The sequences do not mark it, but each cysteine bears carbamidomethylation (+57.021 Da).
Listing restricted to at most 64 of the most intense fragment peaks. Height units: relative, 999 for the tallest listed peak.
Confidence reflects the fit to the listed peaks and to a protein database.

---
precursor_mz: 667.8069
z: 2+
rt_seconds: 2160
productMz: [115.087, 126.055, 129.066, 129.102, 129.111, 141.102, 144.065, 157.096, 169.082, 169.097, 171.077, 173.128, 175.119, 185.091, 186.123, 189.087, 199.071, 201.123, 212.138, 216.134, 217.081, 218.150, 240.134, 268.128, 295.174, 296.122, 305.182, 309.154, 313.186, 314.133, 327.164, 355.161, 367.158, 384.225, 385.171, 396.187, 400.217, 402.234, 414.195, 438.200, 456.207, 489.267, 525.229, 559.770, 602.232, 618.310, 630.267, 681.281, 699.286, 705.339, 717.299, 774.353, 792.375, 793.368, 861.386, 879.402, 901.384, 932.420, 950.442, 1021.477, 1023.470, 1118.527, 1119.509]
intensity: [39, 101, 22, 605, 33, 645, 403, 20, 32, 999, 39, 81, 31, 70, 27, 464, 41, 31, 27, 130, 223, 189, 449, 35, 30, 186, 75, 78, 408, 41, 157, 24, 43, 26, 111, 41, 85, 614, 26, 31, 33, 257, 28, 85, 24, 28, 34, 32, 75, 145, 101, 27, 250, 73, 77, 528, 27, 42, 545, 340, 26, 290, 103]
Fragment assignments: 218.15 -> y2, 305.18 -> y3, 402.23 -> y4, 489.27 -> y5, 618.31 -> y6, 705.34 -> y7, 792.38 -> y8, 879.40 -> y9, 950.44 -> y10, 1021.48 -> y11, 1118.53 -> y12, 559.77 -> y12(2+), 217.08 -> b2, 314.13 -> b3, 385.17 -> b4, 456.21 -> b5, 630.27 -> b7, 717.30 -> b8, 201.12 -> y2-NH3, 384.23 -> y4-H2O, 774.35 -> y8-H2O, 861.39 -> y9-H2O, 932.42 -> y10-H2O, 199.07 -> b2-H2O, 296.12 -> b3-H2O, 367.16 -> b4-H2O, 438.20 -> b5-H2O, 525.23 -> b6-H2O, 699.29 -> b8-H2O, 189.09 -> a2, 141.10 -> int(PA-CO), 157.10 -> int(SP-CO), 169.10 -> int(PA), 185.09 -> int(SP), 216.13 -> int(SK), 240.13 -> int(PAA), 295.17 -> int(PSK-H2O), 313.19 -> int(PSK), 327.16 -> int(PAAS), 400.22 -> int(SPSK), 414.20 -> int(PAASS)
Proposed sequence: DTPAASSSESPSKA
Certainty: 99%
Modified residues: none; Theoretical neutral mass: 1333.5998 Da; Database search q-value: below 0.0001; Protein match: Uncharacterized protein (LOC100526984, C6T2Y2); Residues: 153-166; Protein's organism: Glycine max; Measured neutral mass: 1333.599 Da

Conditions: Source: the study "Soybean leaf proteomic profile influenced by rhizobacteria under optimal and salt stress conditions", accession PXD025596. The sample was taken from Glycine max. Experimental condition: material: leaf; setting: growth chamber, vermiculite; time: 28 days after planting. enzyme=trypsin. Instrument: Q Exactive HF.